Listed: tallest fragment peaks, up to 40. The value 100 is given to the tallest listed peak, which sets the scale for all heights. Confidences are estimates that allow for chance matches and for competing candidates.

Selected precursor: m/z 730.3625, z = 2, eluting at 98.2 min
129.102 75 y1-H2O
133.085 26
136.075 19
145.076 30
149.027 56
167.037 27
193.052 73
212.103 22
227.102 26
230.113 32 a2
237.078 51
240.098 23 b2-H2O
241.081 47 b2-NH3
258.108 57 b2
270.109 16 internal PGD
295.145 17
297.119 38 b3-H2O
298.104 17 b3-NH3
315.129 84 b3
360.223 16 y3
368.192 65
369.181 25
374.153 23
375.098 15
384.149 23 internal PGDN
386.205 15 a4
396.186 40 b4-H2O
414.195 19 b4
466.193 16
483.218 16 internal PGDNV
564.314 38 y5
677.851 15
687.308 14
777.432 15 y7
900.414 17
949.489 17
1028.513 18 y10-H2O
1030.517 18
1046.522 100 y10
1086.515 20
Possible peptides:
  QEGVPGDNVGFNVK: high, 99%
Elemental formula: C63H98N18O22
Calculated mass: 1458.7103 Da
Error: +0.1 ppm
Bonds covered: 6 of 13
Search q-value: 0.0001
Protein match: Elongation factor 1-alpha (AFUA_1G06390, Q4WJD2)
Specificity: one end was not made by the enzyme

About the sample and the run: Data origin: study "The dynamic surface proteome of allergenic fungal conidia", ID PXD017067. Sample details: strain: CEA10; material: resting conidia. Proteolysis was carried out with trypsin. Spectrometer: Q Exactive.